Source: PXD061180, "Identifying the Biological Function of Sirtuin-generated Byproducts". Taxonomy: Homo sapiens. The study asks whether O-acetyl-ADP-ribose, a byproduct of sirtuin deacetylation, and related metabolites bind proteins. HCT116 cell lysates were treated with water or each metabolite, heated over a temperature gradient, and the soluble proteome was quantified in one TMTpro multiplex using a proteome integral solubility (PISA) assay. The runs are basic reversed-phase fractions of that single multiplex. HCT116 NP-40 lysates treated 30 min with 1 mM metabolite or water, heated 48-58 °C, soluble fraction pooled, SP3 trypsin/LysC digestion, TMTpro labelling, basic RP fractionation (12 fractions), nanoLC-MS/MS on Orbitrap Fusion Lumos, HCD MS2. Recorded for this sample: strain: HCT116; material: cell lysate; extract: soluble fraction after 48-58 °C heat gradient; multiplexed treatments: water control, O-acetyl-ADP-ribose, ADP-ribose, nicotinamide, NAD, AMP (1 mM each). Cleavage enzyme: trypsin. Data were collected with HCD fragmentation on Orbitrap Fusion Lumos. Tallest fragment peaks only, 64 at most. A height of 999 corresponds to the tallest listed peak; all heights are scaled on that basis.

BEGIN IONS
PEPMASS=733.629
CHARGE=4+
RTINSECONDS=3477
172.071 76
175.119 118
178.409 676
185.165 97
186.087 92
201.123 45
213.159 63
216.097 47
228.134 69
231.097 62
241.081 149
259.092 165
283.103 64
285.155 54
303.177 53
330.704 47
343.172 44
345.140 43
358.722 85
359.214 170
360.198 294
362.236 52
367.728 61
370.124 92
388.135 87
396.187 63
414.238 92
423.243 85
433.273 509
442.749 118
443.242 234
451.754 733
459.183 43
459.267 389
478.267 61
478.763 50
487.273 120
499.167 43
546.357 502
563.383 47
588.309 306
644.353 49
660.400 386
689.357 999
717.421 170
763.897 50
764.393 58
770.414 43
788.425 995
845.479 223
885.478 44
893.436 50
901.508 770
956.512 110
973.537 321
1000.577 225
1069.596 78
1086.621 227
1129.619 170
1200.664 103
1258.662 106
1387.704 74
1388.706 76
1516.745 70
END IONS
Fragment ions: 175.119 (y1+), 303.177 (y2+), 360.198 (y3+), 459.267 (y4+), 588.309 (y5+), 689.357 (y6+), 788.425 (y7+), 901.508 (y8+), 1000.577 (y9+), 1129.619 (y10+), 1258.662 (y11+), 1387.704 (y12+), 1516.745 (y13+), 362.236 (b1+), 433.273 (b2+), 546.357 (b3+), 660.400 (b4+), 717.421 (b5+), 845.479 (b6+), 973.537 (b8+), 1086.621 (b9+), 1200.664 (b10+), 343.172 (y3-NH3+), 770.414 (y7-H2O+), 442.749 (y8-NH3++), 885.478 (b7-NH3+), 956.512 (b8-NH3+), 1069.596 (b9-NH3+), 172.071 (internal NG), 185.165 (internal VI-CO), 186.087 (internal GQ), 201.123 (internal VT), 213.159 (internal VI), 216.097 (internal SQ), 228.134 (internal LN), 231.097 (internal TE), 241.081 (internal EE-H2O), 259.092 (internal EE), 285.155 (internal LNG), 345.140 (internal SQE), 370.124 (internal EEE-H2O), 388.135 (internal EEE), 459.183 (internal NSQE), 1388.706 (y12+ 13C)
Candidate: [TMTpro]-GALNGQGALNSQEEEEVIVTEVGQR
Estimated confidence: high
PTMs: a TMTpro tag on the N-terminus
Chemical formula: C116[13C]7H204N34[15N]2O46
Calculated mass: 2930.4906 Da
Intensity explained: 76%
Protein: A-kinase anchor protein 12 (AKAP12, Q02952)
Protein positions: 86-110
Organism: Homo sapiens
Precursor neutral mass: 2930.487 Da
Order not shown by the fragments: G7-A8, S11-Q12